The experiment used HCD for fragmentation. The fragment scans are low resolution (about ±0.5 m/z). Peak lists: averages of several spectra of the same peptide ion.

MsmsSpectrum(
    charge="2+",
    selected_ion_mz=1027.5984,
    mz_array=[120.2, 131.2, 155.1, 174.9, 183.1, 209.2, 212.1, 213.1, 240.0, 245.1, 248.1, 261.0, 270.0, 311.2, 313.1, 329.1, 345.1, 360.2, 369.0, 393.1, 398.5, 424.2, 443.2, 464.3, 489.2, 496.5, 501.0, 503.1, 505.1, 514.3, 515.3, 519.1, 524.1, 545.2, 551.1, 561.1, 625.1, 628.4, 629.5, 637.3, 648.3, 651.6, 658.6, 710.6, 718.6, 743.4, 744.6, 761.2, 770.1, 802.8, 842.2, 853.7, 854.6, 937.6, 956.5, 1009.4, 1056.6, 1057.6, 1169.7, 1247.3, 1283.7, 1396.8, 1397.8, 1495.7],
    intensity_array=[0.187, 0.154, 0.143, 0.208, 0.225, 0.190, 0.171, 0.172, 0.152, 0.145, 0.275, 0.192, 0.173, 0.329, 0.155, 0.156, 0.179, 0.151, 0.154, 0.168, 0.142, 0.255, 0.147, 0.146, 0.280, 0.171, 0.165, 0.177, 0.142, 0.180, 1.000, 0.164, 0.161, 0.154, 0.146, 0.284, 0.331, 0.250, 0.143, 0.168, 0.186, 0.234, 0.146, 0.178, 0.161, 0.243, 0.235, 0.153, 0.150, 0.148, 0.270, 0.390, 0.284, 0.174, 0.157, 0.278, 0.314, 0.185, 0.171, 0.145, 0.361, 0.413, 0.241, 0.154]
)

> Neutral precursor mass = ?
It is 2053.182 Da, since (m/z − 1.00728) × 2 gives that value.

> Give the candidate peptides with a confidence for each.
IFSPNVLNITLVDLPGITK (99%)

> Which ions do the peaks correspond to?
120.2 [Imm-F], 248.1 [y2], 261.0 [b2], 515.3 [y5], 628.4 [y6], 743.4 [y7], 937.6 [y9-H2O], 1056.6 [y10], 1057.6 [y10 isotope], 1169.7 [y11], 1283.7 [y12], 1396.8 [y13], 1397.8 [y13 isotope]

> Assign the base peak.
m/z 515.3: y5, the last 5 residues (PGITK), charge 1+.

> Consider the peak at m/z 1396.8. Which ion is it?
Identity of m/z 1396.8: y13 - the last 13 residues (LNITLVDLPGITK), charge 1+.

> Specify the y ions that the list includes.
y2, y5, y6, y7, y10, y11, y12 and y13.

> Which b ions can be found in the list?
b2.